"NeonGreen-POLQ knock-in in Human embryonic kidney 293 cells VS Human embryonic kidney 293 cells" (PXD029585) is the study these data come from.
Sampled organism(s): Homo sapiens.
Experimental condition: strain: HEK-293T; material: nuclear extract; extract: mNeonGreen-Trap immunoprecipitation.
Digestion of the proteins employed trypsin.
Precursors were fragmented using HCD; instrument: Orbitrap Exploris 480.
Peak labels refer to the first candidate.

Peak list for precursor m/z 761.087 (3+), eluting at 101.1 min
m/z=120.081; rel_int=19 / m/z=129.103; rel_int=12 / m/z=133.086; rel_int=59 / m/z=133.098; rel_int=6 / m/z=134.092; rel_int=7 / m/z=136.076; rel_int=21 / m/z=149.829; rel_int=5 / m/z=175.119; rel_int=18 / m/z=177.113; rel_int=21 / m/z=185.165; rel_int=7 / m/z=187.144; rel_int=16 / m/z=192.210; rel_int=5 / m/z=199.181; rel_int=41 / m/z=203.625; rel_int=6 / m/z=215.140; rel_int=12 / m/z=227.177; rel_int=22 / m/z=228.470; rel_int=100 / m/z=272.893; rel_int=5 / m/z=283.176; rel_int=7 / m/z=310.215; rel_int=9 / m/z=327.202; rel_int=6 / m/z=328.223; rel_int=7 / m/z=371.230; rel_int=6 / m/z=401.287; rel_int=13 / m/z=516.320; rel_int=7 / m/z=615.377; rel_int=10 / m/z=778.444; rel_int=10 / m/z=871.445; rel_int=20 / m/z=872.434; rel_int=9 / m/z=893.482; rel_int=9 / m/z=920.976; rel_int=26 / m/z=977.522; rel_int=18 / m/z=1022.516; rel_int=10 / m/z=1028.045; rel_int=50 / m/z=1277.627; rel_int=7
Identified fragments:
y1 175.119
y3 401.287
y4 516.320
y5 615.377
y6 778.444
y7 893.482
y8 1022.516
y14^2 871.445
y15^2 920.976
y16^2 977.522
y17^2 1028.045
b2 227.177
b3 328.223
b3-H2O 310.215
a2 199.181
int. LT-CO 187.144
int. LT 215.140
immonium F 120.081
immonium Y 136.076
Top candidate: LLTLVSTRDFIEDYVDILR [99%]
Explained intensity: 56%; Bond coverage: 11 of 18; Species: Homo sapiens; Measured neutral mass: 2280.239 Da; Stretches of unproven order: S6-I11